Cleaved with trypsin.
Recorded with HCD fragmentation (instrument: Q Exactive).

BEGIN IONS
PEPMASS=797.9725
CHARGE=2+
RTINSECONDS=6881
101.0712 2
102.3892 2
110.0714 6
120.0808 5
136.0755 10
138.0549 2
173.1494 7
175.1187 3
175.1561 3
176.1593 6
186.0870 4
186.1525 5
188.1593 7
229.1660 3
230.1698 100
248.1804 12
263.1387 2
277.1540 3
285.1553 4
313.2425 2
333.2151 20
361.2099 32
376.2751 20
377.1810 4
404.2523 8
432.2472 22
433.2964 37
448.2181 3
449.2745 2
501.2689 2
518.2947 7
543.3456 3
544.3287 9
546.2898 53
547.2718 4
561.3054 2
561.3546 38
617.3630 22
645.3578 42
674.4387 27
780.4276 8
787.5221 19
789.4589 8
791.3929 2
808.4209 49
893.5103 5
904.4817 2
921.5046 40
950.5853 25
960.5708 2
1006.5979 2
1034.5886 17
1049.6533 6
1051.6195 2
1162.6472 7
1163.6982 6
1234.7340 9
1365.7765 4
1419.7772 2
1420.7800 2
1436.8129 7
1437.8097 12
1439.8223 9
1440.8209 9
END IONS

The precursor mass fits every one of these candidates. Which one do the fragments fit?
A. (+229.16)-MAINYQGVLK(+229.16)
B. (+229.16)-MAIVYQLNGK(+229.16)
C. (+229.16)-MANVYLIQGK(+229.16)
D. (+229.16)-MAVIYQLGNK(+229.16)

C - (+229.16)-MANVYLIQGK(+229.16). Matching the b and y ions to the spectrum gives 5 for A, 7 for B, 17 for C and 5 for D.

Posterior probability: 0.99
Marked peaks:
mz,ion
101.07,imm. Q
136.08,imm. Y
186.09,int. AN
230.17,cleaved tag
263.14,int. VY
277.15,int. YL
285.16,int. ANV
333.22,a1
361.21,b1
376.28,y1
377.18,int. NVY
404.25,a2
432.25,b2
433.30,y2
448.22,int. ANVY
518.29,a3
543.35,y3-18
544.33,y3-17
546.29,b3
561.35,y3
617.36,a4
645.36,b4
674.44,y4
780.43,a5
787.52,y5
789.46,p-17^2
791.39,b5-17
808.42,b5
893.51,a6
904.48,b6-17
921.50,b6
950.59,y6
1006.60,a7
1034.59,b7
1049.65,y7
1162.65,b8
1163.70,y8
1234.73,y9